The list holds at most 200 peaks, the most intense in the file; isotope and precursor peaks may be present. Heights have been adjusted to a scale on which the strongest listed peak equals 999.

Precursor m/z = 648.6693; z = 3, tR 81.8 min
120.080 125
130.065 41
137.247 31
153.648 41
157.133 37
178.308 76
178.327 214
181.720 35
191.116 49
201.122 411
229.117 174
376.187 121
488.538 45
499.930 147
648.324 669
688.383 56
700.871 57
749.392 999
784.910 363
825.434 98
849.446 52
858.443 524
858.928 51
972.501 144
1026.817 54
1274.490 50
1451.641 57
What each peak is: {"120.080": "imm F", "201.122": "a2", "229.117": "b2", "376.187": "b3", "688.383": "y6", "700.871": "y12 2+", "749.392": "y13 2+", "784.910": "y14 2+", "825.434": "y7", "849.446": "y15-H2O 2+", "858.443": "y15 2+", "972.501": "b9"}
Rank 1: DIFAPTDLVFHQSIGQR
Posterior probability: 0.90
Not ruled out: none
Formula: C88H134N24O26; Calculated monoisotopic mass: 1942.9901 Da; Mass error: -2.1 ppm; Observed mass: 1942.986 Da; Order not fixed by the main ion series: D1-I2, T6-V9, Q12-R17

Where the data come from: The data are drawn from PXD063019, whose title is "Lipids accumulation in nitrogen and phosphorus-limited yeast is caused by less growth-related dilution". Organisms in this study: Yarrowia lipolytica and Rhodotorula toruloides. Sample details: strain: IFO0880; material: cells; method: label-free data-dependent acquisition, Orbitrap Fusion Lumos. enzyme=trypsin. Fragmented by HCD.